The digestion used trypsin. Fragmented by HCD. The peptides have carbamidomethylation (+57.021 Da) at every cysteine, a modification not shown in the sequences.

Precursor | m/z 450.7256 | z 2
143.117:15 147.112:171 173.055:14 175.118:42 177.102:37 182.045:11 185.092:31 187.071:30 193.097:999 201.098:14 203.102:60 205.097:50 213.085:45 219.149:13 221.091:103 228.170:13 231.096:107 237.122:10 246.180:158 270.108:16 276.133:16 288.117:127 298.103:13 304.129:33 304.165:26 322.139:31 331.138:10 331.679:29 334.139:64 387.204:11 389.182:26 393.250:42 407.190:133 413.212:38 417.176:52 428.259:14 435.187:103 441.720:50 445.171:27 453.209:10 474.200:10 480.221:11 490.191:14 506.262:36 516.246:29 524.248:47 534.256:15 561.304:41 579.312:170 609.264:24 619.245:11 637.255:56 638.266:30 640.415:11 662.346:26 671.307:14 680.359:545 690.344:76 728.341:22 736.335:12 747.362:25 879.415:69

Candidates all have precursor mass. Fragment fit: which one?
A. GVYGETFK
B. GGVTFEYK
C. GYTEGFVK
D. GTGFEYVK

The peptide is GYTEGFVK (C).

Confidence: 99%
Assignments:
147.112  y1
246.180  y2
393.250  y3
579.312  y5
680.359  y6
221.091  b2
322.139  b3
228.170  y2-H2O
561.304  y5-H2O
662.346  y6-H2O
331.679  y6-H2O²⁺
413.212  y7-H2O²⁺
304.129  b3-H2O
490.191  b5-H2O
637.255  b6-H2O
193.097  a2
441.720  prec-H2O²⁺
177.102  int(GF-CO)
187.071  int(EG)
203.102  int(TE-CO)
205.097  int(GF)
213.085  int(TE-H2O)
231.096  int(TE)
270.108  int(TEG-H2O)
288.117  int(TEG)
304.165  int(GFV)
334.139  int(EGF)
435.187  int(TEGF)